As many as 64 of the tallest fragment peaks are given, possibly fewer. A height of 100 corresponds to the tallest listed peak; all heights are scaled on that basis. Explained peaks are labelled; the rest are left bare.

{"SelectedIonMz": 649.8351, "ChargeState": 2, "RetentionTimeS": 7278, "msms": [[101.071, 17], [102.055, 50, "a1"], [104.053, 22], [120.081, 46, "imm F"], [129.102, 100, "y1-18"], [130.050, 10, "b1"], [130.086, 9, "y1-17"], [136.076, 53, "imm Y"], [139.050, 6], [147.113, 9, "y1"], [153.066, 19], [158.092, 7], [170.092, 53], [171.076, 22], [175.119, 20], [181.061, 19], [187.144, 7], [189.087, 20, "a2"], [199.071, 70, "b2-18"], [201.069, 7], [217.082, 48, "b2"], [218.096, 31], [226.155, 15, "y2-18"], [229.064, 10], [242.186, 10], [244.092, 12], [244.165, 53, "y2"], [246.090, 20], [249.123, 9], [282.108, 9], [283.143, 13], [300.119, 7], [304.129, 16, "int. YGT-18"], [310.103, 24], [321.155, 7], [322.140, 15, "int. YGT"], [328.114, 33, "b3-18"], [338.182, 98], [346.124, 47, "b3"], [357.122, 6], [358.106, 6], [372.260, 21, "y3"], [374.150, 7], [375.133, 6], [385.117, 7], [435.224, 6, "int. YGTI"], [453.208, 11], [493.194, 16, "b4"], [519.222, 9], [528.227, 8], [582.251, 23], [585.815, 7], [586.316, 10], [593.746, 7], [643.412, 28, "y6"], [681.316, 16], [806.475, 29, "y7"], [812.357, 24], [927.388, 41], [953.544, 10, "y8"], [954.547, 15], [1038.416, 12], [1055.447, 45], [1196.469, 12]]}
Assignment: (ac)-SSEFYGTIKPK
Conf.: near certain
Elemental formula: C60H91N13O19; Calculated mass: 1297.6554 Da; Mass error: +0.2 ppm; Share of listed intensity explained: 49%; Backbone bonds with an ion: 8 of 10; Precursor neutral mass: 1297.656 Da

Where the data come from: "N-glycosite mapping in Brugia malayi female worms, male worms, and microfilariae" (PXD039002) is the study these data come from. The sample was obtained from Brugia malayi. Conditions of this sample: material: whole worms; time: adult male; treatment: PNGase F deglycosylation in 18O water; extract: total tryptic peptides (no enrichment). Proteins were digested with trypsin. The mass spectrometer was Q Exactive.